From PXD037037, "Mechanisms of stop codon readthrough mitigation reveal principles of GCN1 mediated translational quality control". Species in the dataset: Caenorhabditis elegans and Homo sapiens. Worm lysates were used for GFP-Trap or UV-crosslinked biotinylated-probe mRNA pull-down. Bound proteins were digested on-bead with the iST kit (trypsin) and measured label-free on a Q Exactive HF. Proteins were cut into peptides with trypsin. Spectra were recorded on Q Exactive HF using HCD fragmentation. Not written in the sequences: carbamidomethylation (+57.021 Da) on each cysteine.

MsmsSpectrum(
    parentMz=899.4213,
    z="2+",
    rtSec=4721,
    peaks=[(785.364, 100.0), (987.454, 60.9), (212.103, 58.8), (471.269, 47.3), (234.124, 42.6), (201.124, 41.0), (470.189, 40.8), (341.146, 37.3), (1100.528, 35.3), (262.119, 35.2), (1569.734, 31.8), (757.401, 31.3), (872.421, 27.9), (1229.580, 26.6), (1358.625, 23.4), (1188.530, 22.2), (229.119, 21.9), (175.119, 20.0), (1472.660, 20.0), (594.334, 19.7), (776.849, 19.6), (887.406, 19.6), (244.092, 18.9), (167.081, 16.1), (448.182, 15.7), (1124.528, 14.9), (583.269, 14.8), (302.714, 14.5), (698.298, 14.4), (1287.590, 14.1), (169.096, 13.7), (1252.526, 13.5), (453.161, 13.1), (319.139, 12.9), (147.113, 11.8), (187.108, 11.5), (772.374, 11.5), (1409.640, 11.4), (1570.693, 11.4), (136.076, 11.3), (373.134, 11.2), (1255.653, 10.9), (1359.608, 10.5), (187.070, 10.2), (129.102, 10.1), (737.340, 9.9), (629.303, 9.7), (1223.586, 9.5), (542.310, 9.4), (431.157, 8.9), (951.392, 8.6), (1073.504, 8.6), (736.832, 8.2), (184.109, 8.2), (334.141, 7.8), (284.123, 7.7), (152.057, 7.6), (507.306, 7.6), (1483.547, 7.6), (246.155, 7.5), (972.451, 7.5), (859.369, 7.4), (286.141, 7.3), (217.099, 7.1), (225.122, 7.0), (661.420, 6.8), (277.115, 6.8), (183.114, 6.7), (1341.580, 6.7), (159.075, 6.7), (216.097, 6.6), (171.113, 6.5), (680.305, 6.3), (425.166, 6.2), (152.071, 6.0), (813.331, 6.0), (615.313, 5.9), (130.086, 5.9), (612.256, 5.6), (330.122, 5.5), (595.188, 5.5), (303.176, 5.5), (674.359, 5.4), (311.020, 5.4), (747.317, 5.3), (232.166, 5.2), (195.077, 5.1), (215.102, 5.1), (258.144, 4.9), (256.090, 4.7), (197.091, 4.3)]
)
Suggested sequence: VEPNEEIDDYSGFRK [99%]
PTMs: none
Elemental formula: C78H116N20O29
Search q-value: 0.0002
Precursor neutral mass: 1796.828 Da
Residues whose order the peaks leave open: V1-E2, G12-R14
Identified fragments: 129.102 is y1-H2O, 130.086 is y1-NH3, 136.076 is Y immonium, 147.113 is y1, 201.124 is a2, 229.119 is b2, 341.146 is EPN internal, 373.134 is NEE internal, 470.189 is EPNE internal, 507.306 is y4, 583.269 is PNEEI internal, 594.334 is y5, 698.298 is b6, 736.832 is y12++, 737.340 is y12++ isotope, 757.401 is y6, 776.849 is y13-NH3++, 785.364 is y13++, 872.421 is y7, 987.454 is y8, 1100.528 is y9, 1229.580 is y10, 1341.580 is y11-NH3, 1358.625 is y11, 1472.660 is y12, 1569.734 is y13
Probably mixed in: NFGEVDSVDM(ox)M(ox)APGAAR (2+, m/z 899.90): 175.119 is y1, 246.155 is y2, 262.119 is b2, 319.139 is b3, 448.182 is b4, 471.269 is y5, 1252.526 is y12